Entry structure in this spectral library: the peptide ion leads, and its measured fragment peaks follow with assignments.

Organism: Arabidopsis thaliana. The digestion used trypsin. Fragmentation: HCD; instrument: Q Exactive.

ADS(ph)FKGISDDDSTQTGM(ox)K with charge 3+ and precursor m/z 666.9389
159.076 23 a2
187.071 36 b2
197.128 15
203.066 28 int(SD)
226.254 35
231.061 22 int(DD)
256.093 16 b3-H3PO4
294.149 15 y2
318.093 18 int(SDD)
341.165 18 y6++
345.192 14
351.170 52 y3
366.671 17
384.681 16 y7++
386.176 24
388.220 26 y4-CH4SO
403.161 18 b4-H3PO4
433.121 27 int(SDDD)
452.217 100 y4
474.209 20
509.729 16 b10-H3PO4++
558.715 26 b10++
563.249 28 y5-NH3
567.241 23 b11-H3PO4++
569.276 28
580.276 64 y5
601.936 25
602.270 34
616.228 47 b11++
616.601 17
617.328 29 y6-CH4SO
622.268 15
622.604 23
633.926 16
634.595 32
640.487 15
640.689 16
642.058 15
644.088 38
644.288 60
644.488 35
649.262 22
654.931 53
659.744 19 b12++
660.937 31 precursor-H2O+++
681.324 79 y6
701.362 37 b7-H3PO4
704.359 26 y7-CH4SO
731.827 17
732.328 20
748.833 16
749.078 17
749.327 18
768.355 76 y7
799.339 53 b7
819.387 16 y8-CH4SO
883.384 43 y8
885.418 22
903.422 15 b9-H3PO4
998.410 19 y9
1001.395 17 b9
1116.425 19 b10
1133.472 16 b11-H3PO4
1231.453 24 b11
Estimated probability: 99%